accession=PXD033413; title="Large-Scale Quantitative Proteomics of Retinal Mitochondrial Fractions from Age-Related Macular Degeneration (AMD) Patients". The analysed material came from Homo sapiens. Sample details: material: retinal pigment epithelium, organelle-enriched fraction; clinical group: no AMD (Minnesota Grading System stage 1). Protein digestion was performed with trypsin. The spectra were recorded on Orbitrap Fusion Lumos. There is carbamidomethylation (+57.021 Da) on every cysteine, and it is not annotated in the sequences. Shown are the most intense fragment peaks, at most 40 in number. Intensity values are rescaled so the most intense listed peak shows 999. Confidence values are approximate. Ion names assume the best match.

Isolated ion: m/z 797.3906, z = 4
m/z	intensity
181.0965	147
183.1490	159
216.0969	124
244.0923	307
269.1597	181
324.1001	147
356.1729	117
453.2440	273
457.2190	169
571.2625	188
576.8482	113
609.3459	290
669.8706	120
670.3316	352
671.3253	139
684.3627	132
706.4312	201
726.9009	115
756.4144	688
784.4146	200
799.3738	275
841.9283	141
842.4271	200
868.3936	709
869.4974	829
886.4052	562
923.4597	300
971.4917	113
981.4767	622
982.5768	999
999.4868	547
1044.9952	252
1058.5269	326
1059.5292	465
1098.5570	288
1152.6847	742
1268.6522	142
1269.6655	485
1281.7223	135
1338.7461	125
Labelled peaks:
269.16: y2 +HL
453.24: y4 +PS
609.35: y5 +R
756.41: y6 +F
869.50: y7 +L
982.58: y8 +I
1152.68: y10 +GI
576.85: y10^2
1281.72: y11 +E
1338.75: y12 +G
726.90: y13^2 +N
784.41: y14^2 +D
841.93: y15^2 +D
923.46: y16^2 +Y
1045.00: y18^2 +NE
356.17: b3 +FAH
457.22: b4 +T
571.26: b5 +N
670.33: b6 +V
799.37: b7 +E
886.41: b8 +S
999.49: b9 +L
1098.56: b10 +V
671.33: b12^2 +NE
868.39: b8-18
981.48: b9-18
971.49: a9
216.10: internal TN
244.09: internal NE
842.43: y15^2+i
Rank 1: FAHTNVESLVNEYDDNGEGIILFRPSHL
Probability correct: 0.99
Modified residues: none | Monoisotopic mass: 3185.5418 Da | Error: -2.7 ppm | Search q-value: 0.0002 | From protein: Protein disulfide-isomerase A3 (PDIA3, P30101) | Protein positions: 184-211 | Protein's organism: Homo sapiens | Termini: one end was not made by the enzyme | Residues whose order the peaks leave open: F1-H3, N11-E12, G19-I20, P25-S26, H27-L28